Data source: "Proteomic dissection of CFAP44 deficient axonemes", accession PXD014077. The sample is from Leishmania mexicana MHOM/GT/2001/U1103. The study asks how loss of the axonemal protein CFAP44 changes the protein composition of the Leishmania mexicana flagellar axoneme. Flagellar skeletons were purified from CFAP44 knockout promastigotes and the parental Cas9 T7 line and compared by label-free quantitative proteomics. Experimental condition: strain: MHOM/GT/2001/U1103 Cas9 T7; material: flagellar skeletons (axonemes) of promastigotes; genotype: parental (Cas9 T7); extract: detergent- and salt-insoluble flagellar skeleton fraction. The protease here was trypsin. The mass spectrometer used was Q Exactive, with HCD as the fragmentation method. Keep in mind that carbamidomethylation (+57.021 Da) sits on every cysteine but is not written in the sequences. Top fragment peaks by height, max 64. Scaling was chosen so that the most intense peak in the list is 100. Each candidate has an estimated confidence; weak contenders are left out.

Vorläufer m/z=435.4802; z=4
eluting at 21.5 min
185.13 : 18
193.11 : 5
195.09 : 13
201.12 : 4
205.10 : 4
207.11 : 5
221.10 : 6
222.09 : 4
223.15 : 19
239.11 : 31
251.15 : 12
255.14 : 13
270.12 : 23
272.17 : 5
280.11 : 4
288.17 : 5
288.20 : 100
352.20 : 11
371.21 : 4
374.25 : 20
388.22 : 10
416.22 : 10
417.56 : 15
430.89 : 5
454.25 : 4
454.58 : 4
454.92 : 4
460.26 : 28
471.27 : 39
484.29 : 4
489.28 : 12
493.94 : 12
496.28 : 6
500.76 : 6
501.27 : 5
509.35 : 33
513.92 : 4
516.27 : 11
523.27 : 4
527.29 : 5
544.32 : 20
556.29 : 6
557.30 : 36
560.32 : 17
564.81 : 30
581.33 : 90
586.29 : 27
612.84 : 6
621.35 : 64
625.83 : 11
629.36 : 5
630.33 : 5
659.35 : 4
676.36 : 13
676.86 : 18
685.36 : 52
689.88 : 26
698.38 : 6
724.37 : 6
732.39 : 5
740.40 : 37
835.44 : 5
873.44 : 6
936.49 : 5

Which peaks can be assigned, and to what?
388.22: y4; 544.32: y5 +R; 659.35: y6 +D; 873.44: y8 +DV; 564.81: y10^2 +VR; 621.35: y11^2 +I; 689.88: y12^2 +H; 460.26: y12^3; 740.40: y13^2 +T; 493.94: y13^3; 676.36: b12^2; 527.29: y5-17; 556.29: y10-17^2; 612.84: y11-17^2; 352.20: internal THI; 371.21: internal VRD; 484.29: internal IVRD; 676.86: b12^2 iso1

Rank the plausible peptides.
AGMTHIVRDVDRPGSK (0.99)

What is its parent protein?
Ribosomal protein L3 (LMXM_31_3130, E9B396), residues 51 to 66 (not unique: other genes encoding it, 1).

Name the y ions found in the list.
y4, y5, y6, y8, y10, y11, y12 and y13.